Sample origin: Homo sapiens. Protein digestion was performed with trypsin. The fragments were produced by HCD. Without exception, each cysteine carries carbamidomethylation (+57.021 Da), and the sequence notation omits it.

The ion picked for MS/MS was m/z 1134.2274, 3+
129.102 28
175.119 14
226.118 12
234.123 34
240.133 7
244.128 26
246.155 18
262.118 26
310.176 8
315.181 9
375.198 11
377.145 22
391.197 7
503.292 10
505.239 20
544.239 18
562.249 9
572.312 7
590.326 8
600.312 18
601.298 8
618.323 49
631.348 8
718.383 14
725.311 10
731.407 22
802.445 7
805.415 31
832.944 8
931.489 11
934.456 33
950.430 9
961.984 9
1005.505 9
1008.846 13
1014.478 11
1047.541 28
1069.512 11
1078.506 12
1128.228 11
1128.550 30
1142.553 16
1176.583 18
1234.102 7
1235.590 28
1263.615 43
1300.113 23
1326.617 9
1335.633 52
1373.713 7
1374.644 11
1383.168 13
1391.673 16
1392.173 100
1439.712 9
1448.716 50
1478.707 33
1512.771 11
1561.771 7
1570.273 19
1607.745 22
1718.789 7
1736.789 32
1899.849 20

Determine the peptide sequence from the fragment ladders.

Precursor m/z 1134.2274, charge 3+, neutral mass 3399.660 Da.

y series read C-terminus first; origin at water plus a proton (19.018):
y1 175.119: +156.101 = R
y2 246.155: +71.036 = A
y3 375.198: +129.043 = E
y4 503.292: +128.094 = K
y5 631.348: +128.056 = Q
y6 718.383: +87.035 = S
y7 805.415: +87.032 = S
y8 934.456: +129.041 = E
y9 1047.541: +113.085 = L/I
y10 1176.583: +129.042 = E
y11 1263.615: +87.032 = S
y12 1391.673: +128.058 = Q
y13 1478.707: +87.034 = S
y14 1607.745: +129.038 = E
y15 1736.789: +129.044 = E
y16 1899.849: +163.060 = Y
Interval from the last y ion to the full peptide (MH+): 1500.82 = an unassigned stretch

From a start of one proton (1.007), the b ions read from the N-terminal end:
b2 262.118: +261.111 = a gap consistent with F + N
b3 377.145: +115.027 = D
b4 505.239: +128.094 = K
b5 618.323: +113.084 = L/I
b6 731.407: +113.084 = L/I
b7 802.445: +71.038 = A
b8 931.489: +129.044 = E
b(n) 1373.713: +442.224 = an unassigned stretch

Between the cleavages of b 1373.713 and y 1899.849, by the precursor mass: 128.11 = K

Result: [261.111 Da]DKLLAE[442.224 Da]KYEESQSELESSQKEAR, incomplete where a mass is shown. L = Leu or Ile.

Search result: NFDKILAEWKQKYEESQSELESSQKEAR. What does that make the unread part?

261.111 Da is NF, whose residues add up to 261.111.
442.224 Da is WKQ, whose residues add up to 442.233.
The whole peptide comes to 3399.658 Da, against 3399.660 measured.

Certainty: 99%
Marked peaks:
m/z 175.119: y1
m/z 234.123: a2
m/z 244.128: DK internal
m/z 246.155: y2
m/z 262.118: b2
m/z 315.181: WK internal
m/z 375.198: y3
m/z 377.145: b3
m/z 391.197: FDK internal
m/z 503.292: y4
m/z 505.239: b4
m/z 590.326: a5
m/z 600.312: b5-18
m/z 601.298: b5-17
m/z 618.323: b5
m/z 631.348: y5
m/z 718.383: y6
m/z 731.407: b6
m/z 802.445: b7
m/z 805.415: y7
m/z 832.944: b13^2
m/z 931.489: b8
m/z 934.456: y8
m/z 950.430: y16^2
m/z 961.984: b15^2
m/z 1005.505: b16^2
m/z 1008.846: y25^3
m/z 1014.478: y17^2
m/z 1047.541: y9
m/z 1078.506: y18^2
m/z 1128.228: parent-18^3
m/z 1128.550: parent-17^3
m/z 1142.553: y19^2
m/z 1176.583: y10
m/z 1234.102: b20^2
m/z 1235.590: y20^2
m/z 1263.615: y11
m/z 1300.113: y21^2
m/z 1326.617: y22-18^2
m/z 1335.633: y22^2
m/z 1373.713: b11
m/z 1374.644: y12-17
m/z 1383.168: y23-18^2
m/z 1391.673: y12
m/z 1392.173: y23^2
m/z 1439.712: y24-18^2
m/z 1448.716: y24^2
m/z 1478.707: y13
m/z 1512.771: y25^2
m/z 1561.771: y26-17^2
m/z 1570.273: y26^2
m/z 1607.745: y14
m/z 1718.789: y15-18
m/z 1736.789: y15
m/z 1899.849: y16